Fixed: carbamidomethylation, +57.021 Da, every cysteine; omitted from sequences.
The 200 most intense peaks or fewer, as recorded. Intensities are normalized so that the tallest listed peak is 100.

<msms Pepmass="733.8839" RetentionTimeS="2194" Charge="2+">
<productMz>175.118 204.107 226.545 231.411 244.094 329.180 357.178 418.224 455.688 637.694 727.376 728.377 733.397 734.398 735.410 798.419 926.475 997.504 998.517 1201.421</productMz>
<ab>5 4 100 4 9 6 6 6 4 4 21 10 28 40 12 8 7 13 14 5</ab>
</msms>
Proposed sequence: GADIIAQAPPTQER
ID confidence: 0.99
PTMs: none
Calculated monoisotopic mass: 1465.7525 Da
Precursor error: +0.5 ppm
Share of listed intensity explained: 30%
Source protein: RNA helicase (FOMPIDRAFT_54701, S8FNK7)
Residues: 105-118
Observed mass: 1465.753 Da
Order taken from the database: G1-D3, P9-E13
What each peak is: 727.376 = y6 | 998.517 = y9 M+1 | 997.504 = y9 | 728.377 = y6 M+1 | 244.094 = b3 | 798.419 = y7 | 926.475 = y8 | 357.178 = b4 | 175.118 = y1

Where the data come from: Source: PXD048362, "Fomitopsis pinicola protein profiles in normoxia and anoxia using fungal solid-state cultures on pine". Taxon: Fomitopsis pinicola. Protease: trypsin. MS instrument: Orbitrap Exploris 480.